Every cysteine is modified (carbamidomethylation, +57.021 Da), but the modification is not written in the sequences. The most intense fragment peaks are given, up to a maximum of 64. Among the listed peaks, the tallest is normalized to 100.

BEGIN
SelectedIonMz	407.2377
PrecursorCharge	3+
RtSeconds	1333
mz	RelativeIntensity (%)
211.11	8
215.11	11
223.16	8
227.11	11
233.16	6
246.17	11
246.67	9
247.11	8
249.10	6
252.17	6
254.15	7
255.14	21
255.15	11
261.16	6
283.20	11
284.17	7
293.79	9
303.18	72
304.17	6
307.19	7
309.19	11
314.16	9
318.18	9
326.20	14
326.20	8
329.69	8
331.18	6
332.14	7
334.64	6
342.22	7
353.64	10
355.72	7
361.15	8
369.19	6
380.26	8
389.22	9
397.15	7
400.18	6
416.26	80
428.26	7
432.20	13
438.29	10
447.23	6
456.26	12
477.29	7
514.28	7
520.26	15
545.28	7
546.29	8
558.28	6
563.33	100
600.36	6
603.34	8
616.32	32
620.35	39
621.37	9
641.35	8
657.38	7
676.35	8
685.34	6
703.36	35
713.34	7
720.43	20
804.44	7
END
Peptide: KKPM(+15.99)VGFIAGR
Estimated probability: 0.90
Molecular formula: C55H94N16O13S | Share of listed intensity explained: 40% | Protein: Succinate--CoA ligase [ADP-forming] subunit alpha (sucD, A0A0H3C3C4) | Position in protein: 231-241 | Protein's organism: Caulobacter vibrioides | Neutral mass: 1218.691 Da | Residues the ladder does not order: K1-V5, A9-R11
Peak labels:
y2-NH3 215.11
y3 303.18
int. VGF 304.17
int. GFI 318.18
y4 416.26
b10-H2O++ 514.28
y5 563.33
b5 600.36
y6 620.35
b6 657.38
b7 804.44

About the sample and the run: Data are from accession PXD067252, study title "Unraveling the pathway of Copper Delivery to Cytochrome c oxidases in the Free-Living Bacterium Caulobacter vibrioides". Sample origin: Caulobacter vibrioides NA1000. Experimental condition: strain: NA1000; material: whole cells. Cleavage enzyme: trypsin. MS instrument: timsTOF Pro.